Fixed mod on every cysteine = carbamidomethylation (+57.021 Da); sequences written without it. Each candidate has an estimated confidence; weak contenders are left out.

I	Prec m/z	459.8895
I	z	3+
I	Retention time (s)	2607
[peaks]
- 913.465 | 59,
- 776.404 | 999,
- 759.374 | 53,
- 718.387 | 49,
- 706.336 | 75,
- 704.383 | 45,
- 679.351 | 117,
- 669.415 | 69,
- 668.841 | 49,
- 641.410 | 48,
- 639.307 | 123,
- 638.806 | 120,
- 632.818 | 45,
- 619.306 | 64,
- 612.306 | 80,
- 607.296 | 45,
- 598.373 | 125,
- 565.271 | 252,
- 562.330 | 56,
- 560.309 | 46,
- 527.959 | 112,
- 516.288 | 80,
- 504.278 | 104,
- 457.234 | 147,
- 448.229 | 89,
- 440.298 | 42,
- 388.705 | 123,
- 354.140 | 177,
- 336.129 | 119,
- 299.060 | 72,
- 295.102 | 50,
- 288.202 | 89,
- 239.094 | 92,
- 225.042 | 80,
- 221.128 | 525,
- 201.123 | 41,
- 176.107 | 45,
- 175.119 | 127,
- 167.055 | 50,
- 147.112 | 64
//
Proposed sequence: TFSEHPYNNLR 99%
Elemental formula: C61H88N18O19
Bond coverage: 8 of 10
Precursor neutral mass: 1376.647 Da
Order taken from the database: S3-E4
Interpreted peaks: y1 (175.119), a2 (221.128), y2 (288.202), SEH-H2O internal (336.129), SEH internal (354.140), y6++ (388.705), y7++ (457.234), y4 (516.288), y9++ (565.271), y10++ (638.806), y10++ iso1 (639.307), y5 (679.351), y6-NH3 (759.374), y6 (776.404), y7 (913.465)

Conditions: organism=Homo sapiens. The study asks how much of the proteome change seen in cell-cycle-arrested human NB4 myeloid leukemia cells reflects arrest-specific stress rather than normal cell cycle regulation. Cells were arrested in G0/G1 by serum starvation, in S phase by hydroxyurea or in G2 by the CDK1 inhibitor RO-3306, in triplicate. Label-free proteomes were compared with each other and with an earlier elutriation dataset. Sample details: strain: NB4; material: cells; medium: RPMI-1640; method: label-free nanoLC-MS/MS, Q Exactive, Top10 HCD. MS/MS fragmentation: HCD.